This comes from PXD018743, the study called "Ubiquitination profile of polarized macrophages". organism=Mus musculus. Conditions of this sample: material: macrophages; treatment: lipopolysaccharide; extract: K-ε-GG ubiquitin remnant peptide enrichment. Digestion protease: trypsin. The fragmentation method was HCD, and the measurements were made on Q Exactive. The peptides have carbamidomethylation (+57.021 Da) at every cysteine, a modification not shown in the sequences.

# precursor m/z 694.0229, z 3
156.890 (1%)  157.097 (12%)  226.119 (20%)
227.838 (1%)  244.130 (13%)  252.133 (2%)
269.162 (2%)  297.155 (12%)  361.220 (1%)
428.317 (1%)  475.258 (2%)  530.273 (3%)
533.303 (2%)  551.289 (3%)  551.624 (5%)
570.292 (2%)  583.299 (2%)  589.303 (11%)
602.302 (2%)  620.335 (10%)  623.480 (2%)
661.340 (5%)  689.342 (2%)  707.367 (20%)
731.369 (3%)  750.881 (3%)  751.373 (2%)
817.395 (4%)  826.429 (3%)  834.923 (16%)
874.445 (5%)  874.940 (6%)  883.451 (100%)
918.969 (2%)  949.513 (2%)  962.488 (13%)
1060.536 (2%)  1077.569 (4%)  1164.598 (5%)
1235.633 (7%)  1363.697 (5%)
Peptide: GVSAPPAHQASGAK[+114.0429]SSATVSR
Confidence: 99%
PTMs: a diglycine remnant of ubiquitin on K14; Formula: C85H142N30O31; Bonds covered: 14 of 20; Species: Mus musculus; Measured neutral mass: 2079.047 Da
Annotated peaks:
883.451,y17++
226.119,b3-H2O
707.367,y7
834.923,y16++
962.488,y19++
244.130,b3
297.155,b4-H2O
157.097,b2
620.335,y6
1235.633,y12
874.940,y17-NH3++
874.445,y17-H2O++
1164.598,y11
1363.697,y13
1077.569,y10
750.881,y14++
533.303,y5
918.969,y18++
475.258,y8++
949.513,y8
602.302,int PPAHQA
361.220,y3